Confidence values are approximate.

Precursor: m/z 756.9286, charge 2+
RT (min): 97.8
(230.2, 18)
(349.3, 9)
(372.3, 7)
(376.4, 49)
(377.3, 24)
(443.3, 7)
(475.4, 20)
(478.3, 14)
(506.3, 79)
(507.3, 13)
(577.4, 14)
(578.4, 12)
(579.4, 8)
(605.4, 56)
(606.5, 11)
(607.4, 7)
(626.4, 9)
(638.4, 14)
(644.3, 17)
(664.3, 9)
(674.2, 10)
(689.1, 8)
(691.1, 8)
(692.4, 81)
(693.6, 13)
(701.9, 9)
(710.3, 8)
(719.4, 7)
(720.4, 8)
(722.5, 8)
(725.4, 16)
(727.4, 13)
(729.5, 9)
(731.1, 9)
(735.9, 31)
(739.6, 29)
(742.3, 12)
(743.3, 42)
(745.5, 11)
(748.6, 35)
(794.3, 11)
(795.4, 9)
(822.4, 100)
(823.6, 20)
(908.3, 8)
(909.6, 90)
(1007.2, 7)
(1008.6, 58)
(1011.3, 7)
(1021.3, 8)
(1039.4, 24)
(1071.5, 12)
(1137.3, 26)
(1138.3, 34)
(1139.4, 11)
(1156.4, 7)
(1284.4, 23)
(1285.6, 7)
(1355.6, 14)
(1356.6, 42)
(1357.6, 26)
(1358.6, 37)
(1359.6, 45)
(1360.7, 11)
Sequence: [+229.1629]-AAAYLSEAMK[+229.1629] [high]
Calculated mass: 1511.8423 Da
Explained intensity: 6%
Bond coverage: 4 of 9
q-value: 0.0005
From protein: Nuclear receptor-binding factor 2 (NRBF2, Q96F24)
Protein positions: 37-46
Protein's organism: Homo sapiens
Neutral mass: 1511.843 Da
Stretches of unproven order: A1-A2, Y4-L5, S6-M9
Annotated peaks: b2+ 372.3, y1+ 376.4, b3+ 443.3, b5+ 719.4, y5+ 794.3

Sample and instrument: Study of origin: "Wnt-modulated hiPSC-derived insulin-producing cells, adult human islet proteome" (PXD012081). The sample analysed here came from Homo sapiens. Sample details: run type: fraction series; material: hiPSC-derived pancreatic endocrine cells and adult pancreatic islets (mixed in TMT pool); extract: basic pH reversed-phase peptide fraction. Protein digestion was performed with trypsin. Peptides were fragmented with CID and the spectra were recorded on Orbitrap Fusion. Fragment masses are of low resolution, good to about 0.5 m/z.